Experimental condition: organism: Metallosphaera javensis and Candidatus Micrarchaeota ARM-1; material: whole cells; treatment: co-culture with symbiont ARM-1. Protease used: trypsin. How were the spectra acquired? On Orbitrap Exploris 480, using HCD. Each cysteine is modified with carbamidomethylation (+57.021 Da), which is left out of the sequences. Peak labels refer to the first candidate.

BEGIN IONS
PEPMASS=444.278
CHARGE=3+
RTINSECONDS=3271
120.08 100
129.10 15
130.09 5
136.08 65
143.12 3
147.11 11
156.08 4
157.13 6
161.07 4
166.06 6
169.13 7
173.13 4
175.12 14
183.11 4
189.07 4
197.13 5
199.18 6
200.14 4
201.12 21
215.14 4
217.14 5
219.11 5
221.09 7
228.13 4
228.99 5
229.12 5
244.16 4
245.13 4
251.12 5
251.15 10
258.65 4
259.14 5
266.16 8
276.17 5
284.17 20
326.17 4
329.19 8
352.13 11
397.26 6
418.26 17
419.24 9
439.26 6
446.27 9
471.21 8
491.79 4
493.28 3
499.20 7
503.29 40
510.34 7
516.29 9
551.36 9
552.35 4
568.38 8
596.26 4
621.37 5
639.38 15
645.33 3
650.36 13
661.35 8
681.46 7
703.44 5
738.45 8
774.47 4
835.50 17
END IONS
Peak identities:
175.12 → y1 +R
276.17 → y2 +T
446.27 → y4 +GI
503.29 → y5 +G
650.36 → y6 +F
568.38 → b5
681.46 → b6 +I
259.14 → y2-NH3
551.36 → b5-NH3
228.13 → GGI internal
120.08 → F immonium
Suggested sequence: KIVINIFGGITR
Match confidence: 0.99
Modifications: none; Formula: C62H107N17O15; Monoisotopic mass: 1329.8133 Da; Explained intensity: 33%; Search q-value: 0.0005; Precursor neutral mass: 1329.812 Da